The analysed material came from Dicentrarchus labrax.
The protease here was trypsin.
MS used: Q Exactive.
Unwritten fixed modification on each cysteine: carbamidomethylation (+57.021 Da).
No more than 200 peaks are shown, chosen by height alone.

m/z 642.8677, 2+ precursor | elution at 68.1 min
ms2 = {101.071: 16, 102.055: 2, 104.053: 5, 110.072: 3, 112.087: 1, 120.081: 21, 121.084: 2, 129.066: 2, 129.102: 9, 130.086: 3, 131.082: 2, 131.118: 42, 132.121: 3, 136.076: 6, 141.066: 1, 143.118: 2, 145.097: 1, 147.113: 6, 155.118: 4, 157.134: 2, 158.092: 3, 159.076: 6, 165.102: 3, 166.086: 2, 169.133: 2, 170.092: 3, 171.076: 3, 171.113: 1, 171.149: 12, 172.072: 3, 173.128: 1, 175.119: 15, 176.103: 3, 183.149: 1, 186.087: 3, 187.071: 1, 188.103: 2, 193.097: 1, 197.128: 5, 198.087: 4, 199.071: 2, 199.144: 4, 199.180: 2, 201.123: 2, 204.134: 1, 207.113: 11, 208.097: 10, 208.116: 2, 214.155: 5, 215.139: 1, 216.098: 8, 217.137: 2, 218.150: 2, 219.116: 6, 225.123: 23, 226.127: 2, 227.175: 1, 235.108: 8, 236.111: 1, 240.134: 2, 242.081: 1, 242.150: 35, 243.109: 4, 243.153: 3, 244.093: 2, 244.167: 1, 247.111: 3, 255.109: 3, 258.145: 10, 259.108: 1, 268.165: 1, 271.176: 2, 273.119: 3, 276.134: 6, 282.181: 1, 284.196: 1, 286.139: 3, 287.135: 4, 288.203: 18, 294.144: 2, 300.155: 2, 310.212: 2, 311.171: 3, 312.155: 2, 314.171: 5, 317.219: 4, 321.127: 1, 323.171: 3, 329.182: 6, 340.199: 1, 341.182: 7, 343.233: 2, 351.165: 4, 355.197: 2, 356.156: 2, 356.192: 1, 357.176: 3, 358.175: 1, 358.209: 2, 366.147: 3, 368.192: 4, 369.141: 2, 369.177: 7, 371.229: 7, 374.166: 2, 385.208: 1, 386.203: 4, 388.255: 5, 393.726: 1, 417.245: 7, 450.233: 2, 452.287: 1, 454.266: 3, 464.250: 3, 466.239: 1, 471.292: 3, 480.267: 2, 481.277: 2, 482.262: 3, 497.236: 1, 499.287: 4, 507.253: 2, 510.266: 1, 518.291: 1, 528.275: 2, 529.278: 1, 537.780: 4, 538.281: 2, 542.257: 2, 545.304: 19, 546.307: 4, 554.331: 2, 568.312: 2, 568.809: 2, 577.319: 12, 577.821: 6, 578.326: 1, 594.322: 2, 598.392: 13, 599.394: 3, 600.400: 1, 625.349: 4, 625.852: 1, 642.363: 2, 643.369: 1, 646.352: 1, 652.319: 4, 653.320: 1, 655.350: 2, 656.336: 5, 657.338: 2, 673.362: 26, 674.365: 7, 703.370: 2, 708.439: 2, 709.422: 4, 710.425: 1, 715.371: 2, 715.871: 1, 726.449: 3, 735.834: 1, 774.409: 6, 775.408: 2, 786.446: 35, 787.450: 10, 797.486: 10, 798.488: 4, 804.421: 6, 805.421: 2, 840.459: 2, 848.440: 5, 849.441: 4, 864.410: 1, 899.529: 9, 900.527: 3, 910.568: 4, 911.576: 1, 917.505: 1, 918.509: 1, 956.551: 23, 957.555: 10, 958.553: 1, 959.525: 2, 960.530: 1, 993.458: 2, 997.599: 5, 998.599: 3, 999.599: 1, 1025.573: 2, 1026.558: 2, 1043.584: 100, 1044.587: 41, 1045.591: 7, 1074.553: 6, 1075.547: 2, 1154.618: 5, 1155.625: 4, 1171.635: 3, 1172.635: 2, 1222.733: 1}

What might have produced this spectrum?
IQSGLLQQELR
Estimated confidence: confident
Close rivals: nothing close

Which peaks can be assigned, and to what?
m/z 175.119: y1 +R
m/z 288.203: y2 +L
m/z 417.245: y3 +E
m/z 545.304: y4 +Q
m/z 673.362: y5 +Q
m/z 786.446: y6 +L
m/z 393.726: y6^2
m/z 899.529: y7 +L
m/z 956.551: y8 +G
m/z 1043.584: y9 +S
m/z 1171.635: y10 +Q
m/z 242.150: b2 +IQ
m/z 329.182: b3 +S
m/z 386.203: b4 +G
m/z 499.287: b5 +L
m/z 158.092: y1-17
m/z 271.176: y2-17
m/z 528.275: y4-17
m/z 655.350: y5-18
m/z 656.336: y5-17
m/z 1025.573: y9-18
m/z 1026.558: y9-17
m/z 1154.618: y10-17
m/z 577.319: y10-18^2
m/z 225.123: b2-17
m/z 311.171: b3-18
m/z 312.155: b3-17
m/z 368.192: b4-18
m/z 369.177: b4-17
m/z 481.277: b5-18
m/z 482.262: b5-17
m/z 214.155: a2
m/z 358.209: a4
m/z 471.292: a5
m/z 143.118: internal GL-28
m/z 171.113: internal GL
m/z 188.103: internal QS-28
m/z 198.087: internal QS-18
m/z 199.180: internal LL-28
m/z 216.098: internal QS
m/z 227.175: internal LL
m/z 240.134: internal SGL-18
m/z 255.109: internal QSG-18
m/z 258.145: internal SGL
m/z 273.119: internal QSG
m/z 284.196: internal GLL
m/z 371.229: internal SGLL
m/z 101.071: imm Q
m/z 102.055: imm E
m/z 112.087: imm R-17
m/z 226.127: b2-17 isotope
m/z 243.153: b2 isotope
m/z 529.278: y4-17 isotope
m/z 546.307: y4 isotope
m/z 577.821: y10-18^2 isotope
m/z 578.326: y10-18^2 2nd isotope
m/z 657.338: y5-17 isotope
m/z 674.365: y5 isotope
m/z 787.450: y6 isotope
m/z 900.527: y7 isotope
m/z 957.555: y8 isotope
m/z 958.553: y8 2nd isotope
m/z 1044.587: y9 isotope
m/z 1045.591: y9 2nd isotope
m/z 1155.625: y10-17 isotope
m/z 1172.635: y10 isotope